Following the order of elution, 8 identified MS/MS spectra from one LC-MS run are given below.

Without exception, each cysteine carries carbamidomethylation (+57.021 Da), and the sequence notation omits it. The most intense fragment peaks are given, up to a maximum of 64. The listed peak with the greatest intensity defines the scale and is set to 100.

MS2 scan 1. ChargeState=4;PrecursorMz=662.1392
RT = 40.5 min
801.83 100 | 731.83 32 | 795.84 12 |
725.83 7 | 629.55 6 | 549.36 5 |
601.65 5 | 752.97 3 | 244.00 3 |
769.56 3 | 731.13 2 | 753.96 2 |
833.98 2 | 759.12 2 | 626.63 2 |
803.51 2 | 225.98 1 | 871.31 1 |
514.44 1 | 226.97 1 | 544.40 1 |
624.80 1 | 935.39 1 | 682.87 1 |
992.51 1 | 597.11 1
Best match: DQPLPIIKAENKEAAPAKKAEKKK
ID confidence: highly likely
Molecular formula: C118H205N33O35 | Protein match: Elongation factor 1-gamma (tef3, P40921) | Order not shown by the fragments: D1-Q2, P3-K24
Fragment annotation:
801.83 100 (y22 3+) | 731.83 32 (y20 3+ or y6) | 795.84 12 (y22-H2O 3+ or y22-NH3 3+) |
725.83 7 (none) | 629.55 6 (none) | 549.36 5 (none) |
601.65 5 (none) | 752.97 3 (none) | 244.00 3 (b2) |
769.56 3 (none) | 731.13 2 (none) | 753.96 2 (none) |
833.98 2 (none) | 759.12 2 (none) | 626.63 2 (none) |
803.51 2 (none) | 225.98 1 (none) | 871.31 1 (none) |
514.44 1 (none) | 226.97 1 (none) | 544.40 1 (none) |
624.80 1 (none) | 935.39 1 (none) | 682.87 1 (none) |
992.51 1 (none) | 597.11 1 (none)

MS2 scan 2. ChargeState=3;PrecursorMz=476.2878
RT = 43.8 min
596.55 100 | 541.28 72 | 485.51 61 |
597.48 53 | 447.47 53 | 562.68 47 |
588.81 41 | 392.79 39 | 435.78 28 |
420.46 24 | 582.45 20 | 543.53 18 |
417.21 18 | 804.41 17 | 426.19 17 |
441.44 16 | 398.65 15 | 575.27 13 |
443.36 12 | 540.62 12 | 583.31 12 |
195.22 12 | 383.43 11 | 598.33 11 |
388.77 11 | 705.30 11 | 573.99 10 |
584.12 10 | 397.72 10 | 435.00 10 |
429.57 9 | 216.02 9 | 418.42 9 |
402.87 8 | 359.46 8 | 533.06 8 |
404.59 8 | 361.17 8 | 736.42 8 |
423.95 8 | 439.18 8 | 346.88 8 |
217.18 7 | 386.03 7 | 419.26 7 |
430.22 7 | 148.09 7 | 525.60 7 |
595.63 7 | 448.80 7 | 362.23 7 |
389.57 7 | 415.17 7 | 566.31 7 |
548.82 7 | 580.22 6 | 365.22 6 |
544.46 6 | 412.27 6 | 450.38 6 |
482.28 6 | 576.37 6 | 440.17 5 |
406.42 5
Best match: VRSRVSPGLKLQS
ID confidence: highly likely
Molecular formula: C61H111N21O18 | Protein match: CDP-diacylglycerol--serine O-phosphatidyltransferase (pps1, O94584) | Order not shown by the fragments: V1-V5, S6-G8, L9-K10, L11-Q12
Fragment annotation:
596.55 100 (none) | 541.28 72 (b10 2+) | 485.51 61 (none) |
597.48 53 (none) | 447.47 53 (none) | 562.68 47 (none) |
588.81 41 (none) | 392.79 39 (none) | 435.78 28 (none) |
420.46 24 (b8 2+) | 582.45 20 (none) | 543.53 18 (none) |
417.21 18 (none) | 804.41 17 (none) | 426.19 17 (none) |
441.44 16 (b12 3+) | 398.65 15 (none) | 575.27 13 (none) |
443.36 12 (none) | 540.62 12 (none) | 583.31 12 (none) |
195.22 12 (none) | 383.43 11 (none) | 598.33 11 (none) |
388.77 11 (none) | 705.30 11 (none) | 573.99 10 (none) |
584.12 10 (none) | 397.72 10 (none) | 435.00 10 (none) |
429.57 9 (none) | 216.02 9 (y2-H2O) | 418.42 9 (none) |
402.87 8 (none) | 359.46 8 (none) | 533.06 8 (none) |
404.59 8 (none) | 361.17 8 (none) | 736.42 8 (none) |
423.95 8 (none) | 439.18 8 (none) | 346.88 8 (none) |
217.18 7 (none) | 386.03 7 (none) | 419.26 7 (none) |
430.22 7 (none) | 148.09 7 (none) | 525.60 7 (none) |
595.63 7 (none) | 448.80 7 (none) | 362.23 7 (none) |
389.57 7 (none) | 415.17 7 (y8 2+) | 566.31 7 (none) |
548.82 7 (none) | 580.22 6 (none) | 365.22 6 (none) |
544.46 6 (none) | 412.27 6 (none) | 450.38 6 (none) |
482.28 6 (b4-NH3) | 576.37 6 (none) | 440.17 5 (none) |
406.42 5 (none)

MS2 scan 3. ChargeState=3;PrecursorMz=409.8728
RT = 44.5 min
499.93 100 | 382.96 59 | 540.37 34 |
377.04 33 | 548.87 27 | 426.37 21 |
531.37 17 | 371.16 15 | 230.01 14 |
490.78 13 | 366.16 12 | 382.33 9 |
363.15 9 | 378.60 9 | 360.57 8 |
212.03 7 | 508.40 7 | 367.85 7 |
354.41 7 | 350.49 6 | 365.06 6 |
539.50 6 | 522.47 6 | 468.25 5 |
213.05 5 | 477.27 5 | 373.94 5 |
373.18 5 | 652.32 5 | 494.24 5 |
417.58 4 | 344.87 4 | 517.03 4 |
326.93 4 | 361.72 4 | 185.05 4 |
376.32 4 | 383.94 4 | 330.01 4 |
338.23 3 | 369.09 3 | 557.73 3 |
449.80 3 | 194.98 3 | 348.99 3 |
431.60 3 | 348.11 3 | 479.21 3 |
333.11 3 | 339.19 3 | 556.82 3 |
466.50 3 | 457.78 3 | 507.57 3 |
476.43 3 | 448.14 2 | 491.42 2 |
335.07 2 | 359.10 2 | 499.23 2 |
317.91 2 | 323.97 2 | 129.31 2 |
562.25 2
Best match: DNFAKGTKSM[Oxidation]L
ID confidence: almost certain
Molecular formula: C52H86N14O18S | Protein match: Phosphoglycerate kinase (pgk1, O60101) | Order not shown by the fragments: D1-N2, G6-T7, S9-M10
Fragment annotation:
499.93 100 (y9 2+) | 382.96 59 (none) | 540.37 34 (none) |
377.04 33 (b3) | 548.87 27 (b10 2+) | 426.37 21 (y8 2+) |
531.37 17 (none) | 371.16 15 (none) | 230.01 14 (b2) |
490.78 13 (y9-H2O 2+) | 366.16 12 (y3) | 382.33 9 (none) |
363.15 9 (none) | 378.60 9 (none) | 360.57 8 (none) |
212.03 7 (none) | 508.40 7 (none) | 367.85 7 (none) |
354.41 7 (none) | 350.49 6 (none) | 365.06 6 (none) |
539.50 6 (none) | 522.47 6 (none) | 468.25 5 (none) |
213.05 5 (none) | 477.27 5 (none) | 373.94 5 (none) |
373.18 5 (none) | 652.32 5 (y6) | 494.24 5 (y4) |
417.58 4 (none) | 344.87 4 (none) | 517.03 4 (none) |
326.93 4 (none) | 361.72 4 (none) | 185.05 4 (none) |
376.32 4 (none) | 383.94 4 (none) | 330.01 4 (none) |
338.23 3 (none) | 369.09 3 (none) | 557.73 3 (none) |
449.80 3 (none) | 194.98 3 (none) | 348.99 3 (none) |
431.60 3 (none) | 348.11 3 (none) | 479.21 3 (none) |
333.11 3 (none) | 339.19 3 (none) | 556.82 3 (none) |
466.50 3 (none) | 457.78 3 (none) | 507.57 3 (none) |
476.43 3 (none) | 448.14 2 (b4) | 491.42 2 (none) |
335.07 2 (none) | 359.10 2 (none) | 499.23 2 (none) |
317.91 2 (none) | 323.97 2 (none) | 129.31 2 (none) |
562.25 2 (none)

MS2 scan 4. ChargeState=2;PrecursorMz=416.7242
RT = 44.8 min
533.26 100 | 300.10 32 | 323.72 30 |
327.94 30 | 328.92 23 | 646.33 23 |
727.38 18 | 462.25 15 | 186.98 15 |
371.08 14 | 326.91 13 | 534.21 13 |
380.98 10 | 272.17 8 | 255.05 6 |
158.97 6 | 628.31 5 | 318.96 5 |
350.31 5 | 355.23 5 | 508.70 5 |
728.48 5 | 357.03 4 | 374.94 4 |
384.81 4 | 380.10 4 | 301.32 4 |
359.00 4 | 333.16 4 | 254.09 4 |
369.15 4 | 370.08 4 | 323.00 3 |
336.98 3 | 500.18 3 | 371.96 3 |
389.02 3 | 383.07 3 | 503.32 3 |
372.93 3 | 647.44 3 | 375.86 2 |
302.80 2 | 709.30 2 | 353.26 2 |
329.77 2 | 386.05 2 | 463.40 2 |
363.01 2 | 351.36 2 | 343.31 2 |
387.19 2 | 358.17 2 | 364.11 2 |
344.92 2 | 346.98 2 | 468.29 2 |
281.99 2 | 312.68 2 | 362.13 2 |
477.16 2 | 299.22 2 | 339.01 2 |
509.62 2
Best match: DAIAEKVS
ID confidence: almost certain
Molecular formula: C35H61N9O14 | Protein match: Probable RNA-binding protein sce3 (sce3, O14369) | Order not shown by the fragments: D1-A2, K6-V7
Fragment annotation:
533.26 100 (y5) | 300.10 32 (b3) | 323.72 30 (y6 2+) |
327.94 30 (none) | 328.92 23 (none) | 646.33 23 (y6) |
727.38 18 (b7) | 462.25 15 (y4) | 186.98 15 (b2) |
371.08 14 (b4) | 326.91 13 (none) | 534.21 13 (y5 13C) |
380.98 10 (none) | 272.17 8 (a3) | 255.05 6 (none) |
158.97 6 (a2) | 628.31 5 (none) | 318.96 5 (none) |
350.31 5 (none) | 355.23 5 (none) | 508.70 5 (none) |
728.48 5 (b7 13C) | 357.03 4 (none) | 374.94 4 (none) |
384.81 4 (none) | 380.10 4 (none) | 301.32 4 (none) |
359.00 4 (none) | 333.16 4 (y3) | 254.09 4 (none) |
369.15 4 (none) | 370.08 4 (none) | 323.00 3 (none) |
336.98 3 (none) | 500.18 3 (b5) | 371.96 3 (b4 13C) |
389.02 3 (none) | 383.07 3 (none) | 503.32 3 (none) |
372.93 3 (none) | 647.44 3 (y6 13C) | 375.86 2 (none) |
302.80 2 (none) | 709.30 2 (b7-H2O) | 353.26 2 (none) |
329.77 2 (none) | 386.05 2 (none) | 463.40 2 (y4 13C) |
363.01 2 (none) | 351.36 2 (none) | 343.31 2 (none) |
387.19 2 (none) | 358.17 2 (none) | 364.11 2 (none) |
344.92 2 (none) | 346.98 2 (none) | 468.29 2 (none) |
281.99 2 (none) | 312.68 2 (none) | 362.13 2 (none) |
477.16 2 (none) | 299.22 2 (none) | 339.01 2 (none) |
509.62 2 (none)

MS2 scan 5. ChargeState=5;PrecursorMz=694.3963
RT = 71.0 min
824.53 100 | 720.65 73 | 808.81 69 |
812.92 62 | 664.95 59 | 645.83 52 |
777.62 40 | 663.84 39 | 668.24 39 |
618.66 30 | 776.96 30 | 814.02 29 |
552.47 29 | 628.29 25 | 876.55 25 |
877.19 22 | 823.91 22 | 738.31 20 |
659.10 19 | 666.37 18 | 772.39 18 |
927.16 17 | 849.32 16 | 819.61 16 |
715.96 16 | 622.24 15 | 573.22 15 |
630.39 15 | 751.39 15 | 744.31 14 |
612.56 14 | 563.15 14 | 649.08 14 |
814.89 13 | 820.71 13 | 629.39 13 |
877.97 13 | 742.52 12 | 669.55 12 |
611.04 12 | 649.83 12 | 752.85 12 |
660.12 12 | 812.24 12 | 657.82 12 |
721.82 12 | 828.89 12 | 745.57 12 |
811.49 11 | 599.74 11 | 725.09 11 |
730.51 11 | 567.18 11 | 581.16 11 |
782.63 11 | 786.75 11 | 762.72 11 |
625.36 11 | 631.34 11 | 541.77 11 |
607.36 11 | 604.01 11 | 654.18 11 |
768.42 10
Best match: DESRRKWGGGIMGGKTQALLAKRAKAAAATVRL
ID confidence: highly likely
Molecular formula: C149H259N51O42S | Protein match: Large ribosomal subunit protein eL8 (rpl8, O13672) | Order not shown by the fragments: D1-K15, A18-L19, L20-A27, A28-L33
Fragment annotation:
824.53 100 (none) | 720.65 73 (y14 2+) | 808.81 69 (b15 2+) |
812.92 62 (y16 2+) | 664.95 59 (none) | 645.83 52 (none) |
777.62 40 (none) | 663.84 39 (none) | 668.24 39 (none) |
618.66 30 (y18 3+) | 776.96 30 (none) | 814.02 29 (none) |
552.47 29 (none) | 628.29 25 (none) | 876.55 25 (y17 2+) |
877.19 22 (none) | 823.91 22 (none) | 738.31 20 (none) |
659.10 19 (none) | 666.37 18 (none) | 772.39 18 (y8 or b6) |
927.16 17 (y18 2+) | 849.32 16 (none) | 819.61 16 (none) |
715.96 16 (none) | 622.24 15 (none) | 573.22 15 (none) |
630.39 15 (y6) | 751.39 15 (none) | 744.31 14 (none) |
612.56 14 (none) | 563.15 14 (none) | 649.08 14 (none) |
814.89 13 (none) | 820.71 13 (none) | 629.39 13 (none) |
877.97 13 (none) | 742.52 12 (none) | 669.55 12 (none) |
611.04 12 (none) | 649.83 12 (none) | 752.85 12 (none) |
660.12 12 (none) | 812.24 12 (none) | 657.82 12 (none) |
721.82 12 (none) | 828.89 12 (none) | 745.57 12 (none) |
811.49 11 (none) | 599.74 11 (none) | 725.09 11 (none) |
730.51 11 (none) | 567.18 11 (none) | 581.16 11 (none) |
782.63 11 (none) | 786.75 11 (none) | 762.72 11 (none) |
625.36 11 (none) | 631.34 11 (none) | 541.77 11 (none) |
607.36 11 (none) | 604.01 11 (none) | 654.18 11 (none) |
768.42 10 (none)

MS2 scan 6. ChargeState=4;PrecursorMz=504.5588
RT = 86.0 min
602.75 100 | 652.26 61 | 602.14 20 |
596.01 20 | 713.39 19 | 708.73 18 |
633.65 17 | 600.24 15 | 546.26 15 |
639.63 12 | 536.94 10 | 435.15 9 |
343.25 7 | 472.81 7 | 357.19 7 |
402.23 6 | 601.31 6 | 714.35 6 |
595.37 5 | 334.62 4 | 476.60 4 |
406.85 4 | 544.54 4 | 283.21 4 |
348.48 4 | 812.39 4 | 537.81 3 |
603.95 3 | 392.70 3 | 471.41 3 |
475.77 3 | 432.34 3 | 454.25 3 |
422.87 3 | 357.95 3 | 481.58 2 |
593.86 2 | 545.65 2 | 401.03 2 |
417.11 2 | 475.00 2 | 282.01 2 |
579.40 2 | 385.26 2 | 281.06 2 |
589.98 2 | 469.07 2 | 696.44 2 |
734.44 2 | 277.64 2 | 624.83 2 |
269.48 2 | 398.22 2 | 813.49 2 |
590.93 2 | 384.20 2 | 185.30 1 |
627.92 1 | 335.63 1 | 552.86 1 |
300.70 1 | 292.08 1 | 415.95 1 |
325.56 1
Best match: DRISQLVLEVKIRPHLV
ID confidence: almost certain
Molecular formula: C91H159N27O24 | Protein match: Alcohol dehydrogenase 4 (adh4, Q09669) | Order not shown by the fragments: D1-Q5, V10-H15
Fragment annotation:
602.75 100 (y10 2+) | 652.26 61 (y11 2+) | 602.14 20 (none) |
596.01 20 (b15 3+) | 713.39 19 (b6) | 708.73 18 (y12 2+) |
633.65 17 (b16 3+) | 600.24 15 (b5) | 546.26 15 (y9 2+) |
639.63 12 (none) | 536.94 10 (y9-H2O 2+) | 435.15 9 (y11 3+) |
343.25 7 (none) | 472.81 7 (none) | 357.19 7 (none) |
402.23 6 (none) | 601.31 6 (b5 13C) | 714.35 6 (b6 13C) |
595.37 5 (none) | 334.62 4 (none) | 476.60 4 (none) |
406.85 4 (none) | 544.54 4 (none) | 283.21 4 (none) |
348.48 4 (none) | 812.39 4 (b7) | 537.81 3 (none) |
603.95 3 (none) | 392.70 3 (none) | 471.41 3 (none) |
475.77 3 (none) | 432.34 3 (none) | 454.25 3 (none) |
422.87 3 (none) | 357.95 3 (none) | 481.58 2 (y8 2+) |
593.86 2 (none) | 545.65 2 (none) | 401.03 2 (none) |
417.11 2 (none) | 475.00 2 (none) | 282.01 2 (none) |
579.40 2 (none) | 385.26 2 (none) | 281.06 2 (none) |
589.98 2 (none) | 469.07 2 (none) | 696.44 2 (none) |
734.44 2 (none) | 277.64 2 (none) | 624.83 2 (none) |
269.48 2 (none) | 398.22 2 (none) | 813.49 2 (b7 13C) |
590.93 2 (none) | 384.20 2 (none) | 185.30 1 (none) |
627.92 1 (none) | 335.63 1 (none) | 552.86 1 (none) |
300.70 1 (none) | 292.08 1 (none) | 415.95 1 (none) |
325.56 1 (none)

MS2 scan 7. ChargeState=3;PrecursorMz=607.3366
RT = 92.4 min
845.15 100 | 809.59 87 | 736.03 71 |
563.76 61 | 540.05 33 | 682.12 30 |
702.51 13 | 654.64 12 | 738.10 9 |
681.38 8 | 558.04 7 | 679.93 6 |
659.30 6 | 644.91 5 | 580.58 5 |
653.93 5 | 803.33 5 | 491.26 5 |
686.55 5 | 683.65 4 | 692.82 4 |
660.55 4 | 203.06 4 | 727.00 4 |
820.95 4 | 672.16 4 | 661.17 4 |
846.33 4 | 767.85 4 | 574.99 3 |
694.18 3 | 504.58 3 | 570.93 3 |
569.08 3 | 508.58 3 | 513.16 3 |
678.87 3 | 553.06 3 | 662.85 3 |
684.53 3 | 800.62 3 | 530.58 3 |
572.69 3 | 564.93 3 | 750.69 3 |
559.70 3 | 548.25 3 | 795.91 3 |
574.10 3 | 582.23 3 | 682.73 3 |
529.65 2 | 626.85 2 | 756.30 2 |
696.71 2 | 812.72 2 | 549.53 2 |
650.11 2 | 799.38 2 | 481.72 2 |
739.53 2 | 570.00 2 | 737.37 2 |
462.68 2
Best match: DVKPKSVGLPTNAYFAI
ID confidence: almost certain
Molecular formula: C85H134N20O24 | Protein match: 26S proteasome regulatory subunit rpn8 (rpn8, O74440) | Order not shown by the fragments: D1-P10, T11-A13
Fragment annotation:
845.15 100 (b16 2+) | 809.59 87 (b15 2+) | 736.03 71 (b14 2+) |
563.76 61 (b16 3+) | 540.05 33 (b15 3+) | 682.12 30 (y13-H2O 2+) |
702.51 13 (none) | 654.64 12 (b13 2+) | 738.10 9 (none) |
681.38 8 (y6-NH3) | 558.04 7 (none) | 679.93 6 (none) |
659.30 6 (none) | 644.91 5 (none) | 580.58 5 (none) |
653.93 5 (none) | 803.33 5 (none) | 491.26 5 (none) |
686.55 5 (none) | 683.65 4 (none) | 692.82 4 (none) |
660.55 4 (none) | 203.06 4 (y2) | 727.00 4 (none) |
820.95 4 (none) | 672.16 4 (none) | 661.17 4 (none) |
846.33 4 (none) | 767.85 4 (none) | 574.99 3 (none) |
694.18 3 (none) | 504.58 3 (none) | 570.93 3 (none) |
569.08 3 (none) | 508.58 3 (none) | 513.16 3 (none) |
678.87 3 (none) | 553.06 3 (none) | 662.85 3 (none) |
684.53 3 (none) | 800.62 3 (none) | 530.58 3 (none) |
572.69 3 (none) | 564.93 3 (none) | 750.69 3 (none) |
559.70 3 (none) | 548.25 3 (none) | 795.91 3 (none) |
574.10 3 (none) | 582.23 3 (none) | 682.73 3 (none) |
529.65 2 (none) | 626.85 2 (none) | 756.30 2 (none) |
696.71 2 (none) | 812.72 2 (none) | 549.53 2 (none) |
650.11 2 (none) | 799.38 2 (y7) | 481.72 2 (none) |
739.53 2 (none) | 570.00 2 (none) | 737.37 2 (none) |
462.68 2 (none)

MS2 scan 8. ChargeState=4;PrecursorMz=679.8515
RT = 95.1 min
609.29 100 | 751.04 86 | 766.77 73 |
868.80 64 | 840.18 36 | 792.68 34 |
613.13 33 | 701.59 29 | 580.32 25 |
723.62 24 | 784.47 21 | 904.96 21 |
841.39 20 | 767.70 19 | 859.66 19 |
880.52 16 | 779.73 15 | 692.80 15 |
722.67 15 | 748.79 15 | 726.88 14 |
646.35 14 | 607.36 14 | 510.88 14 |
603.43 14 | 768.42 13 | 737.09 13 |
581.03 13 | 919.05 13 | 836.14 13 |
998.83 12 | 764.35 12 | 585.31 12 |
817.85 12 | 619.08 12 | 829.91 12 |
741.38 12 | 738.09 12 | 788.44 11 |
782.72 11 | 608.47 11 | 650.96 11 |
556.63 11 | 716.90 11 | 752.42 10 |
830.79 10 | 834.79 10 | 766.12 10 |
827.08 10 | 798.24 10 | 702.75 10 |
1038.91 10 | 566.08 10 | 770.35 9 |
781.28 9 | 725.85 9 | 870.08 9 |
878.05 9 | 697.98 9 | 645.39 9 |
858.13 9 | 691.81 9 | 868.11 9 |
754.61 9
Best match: DLEKVPVVTGFSEVGPWGNSRTRW
ID confidence: almost certain
Molecular formula: C123H186N34O36 | Protein match: Fatty acid synthase subunit alpha (fas2, Q10289) | Order not shown by the fragments: D1-V5, P6-V8, S12-E13, G15-W24
Fragment annotation:
609.29 100 (none) | 751.04 86 (b14 2+) | 766.77 73 (y13 2+) |
868.80 64 (y15 2+) | 840.18 36 (y14 2+) | 792.68 34 (none) |
613.13 33 (y16 3+) | 701.59 29 (b13 2+) | 580.32 25 (none) |
723.62 24 (none) | 784.47 21 (none) | 904.96 21 (none) |
841.39 20 (none) | 767.70 19 (none) | 859.66 19 (none) |
880.52 16 (b8) | 779.73 15 (none) | 692.80 15 (none) |
722.67 15 (none) | 748.79 15 (none) | 726.88 14 (none) |
646.35 14 (none) | 607.36 14 (none) | 510.88 14 (none) |
603.43 14 (none) | 768.42 13 (none) | 737.09 13 (none) |
581.03 13 (none) | 919.05 13 (y16 2+) | 836.14 13 (none) |
998.83 12 (none) | 764.35 12 (none) | 585.31 12 (b5) |
817.85 12 (none) | 619.08 12 (none) | 829.91 12 (none) |
741.38 12 (none) | 738.09 12 (none) | 788.44 11 (none) |
782.72 11 (none) | 608.47 11 (none) | 650.96 11 (none) |
556.63 11 (none) | 716.90 11 (none) | 752.42 10 (none) |
830.79 10 (none) | 834.79 10 (none) | 766.12 10 (none) |
827.08 10 (none) | 798.24 10 (none) | 702.75 10 (none) |
1038.91 10 (none) | 566.08 10 (none) | 770.35 9 (none) |
781.28 9 (none) | 725.85 9 (none) | 870.08 9 (none) |
878.05 9 (none) | 697.98 9 (none) | 645.39 9 (none) |
858.13 9 (none) | 691.81 9 (none) | 868.11 9 (none) |
754.61 9 (none)

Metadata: The sample is from Schizosaccharomyces pombe OY26. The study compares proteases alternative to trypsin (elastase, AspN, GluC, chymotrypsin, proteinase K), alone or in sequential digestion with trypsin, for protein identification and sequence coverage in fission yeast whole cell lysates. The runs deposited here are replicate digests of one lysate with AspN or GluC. The sample: strain: oy26; material: whole cell lysate; extract: in-gel digest with AspN. The protease used was Asp-N. How were the spectra acquired? On LTQ Orbitrap Elite, using CID. The fragment scans are low resolution (about ±0.5 m/z).